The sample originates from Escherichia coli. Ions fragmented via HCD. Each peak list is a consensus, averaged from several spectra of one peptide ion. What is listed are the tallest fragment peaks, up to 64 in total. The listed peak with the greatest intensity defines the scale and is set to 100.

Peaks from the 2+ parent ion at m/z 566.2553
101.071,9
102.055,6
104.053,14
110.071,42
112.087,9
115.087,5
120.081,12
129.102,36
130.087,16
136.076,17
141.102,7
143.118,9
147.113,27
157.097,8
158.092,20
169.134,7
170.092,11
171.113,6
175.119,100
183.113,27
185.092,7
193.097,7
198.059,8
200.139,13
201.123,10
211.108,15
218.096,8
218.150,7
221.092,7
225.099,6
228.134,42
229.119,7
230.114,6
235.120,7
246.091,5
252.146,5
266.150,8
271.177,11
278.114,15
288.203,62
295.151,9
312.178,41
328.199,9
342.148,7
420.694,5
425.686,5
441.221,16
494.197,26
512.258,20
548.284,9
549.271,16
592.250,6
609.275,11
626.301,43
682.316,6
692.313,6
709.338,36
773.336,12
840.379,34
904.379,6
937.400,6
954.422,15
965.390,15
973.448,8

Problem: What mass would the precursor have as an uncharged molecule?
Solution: Computed: 1130.496 Da. Method: (m/z − 1.00728) × 2.

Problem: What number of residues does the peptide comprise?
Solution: Peptide length = 9 residues.

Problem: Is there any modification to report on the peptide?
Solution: Yes; oxidation on M4.

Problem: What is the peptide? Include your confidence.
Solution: LNMM(+15.99)NAEHR
Reliability: 0.98
Other candidates: -

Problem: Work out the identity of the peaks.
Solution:
175.119,y1
312.178,y2
441.221,y3
512.258,y4
626.301,y5
773.336,y6
904.379,y7
228.134,b2
158.092,y1-NH3
295.151,y2-NH3
609.275,y5-NH3
709.338,y6-CH4SO
840.379,y7-CH4SO
954.422,y8-CH4SO
211.108,b2-NH3
342.148,b3-NH3
200.139,a2
218.096,internal NM-CO
246.091,internal NM
102.055,immonium E
104.053,immonium M
110.071,immonium H
112.087,immonium R-NH3

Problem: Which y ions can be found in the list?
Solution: y1, y2, y3, y4, y5, y6 and y7.

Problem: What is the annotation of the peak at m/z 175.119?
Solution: The signal at m/z 175.119 corresponds to y1, namely the last residue (R), charge 1+.

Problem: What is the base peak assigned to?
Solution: m/z 175.119 corresponds to y1, i.e. the last residue (R), charge 1+.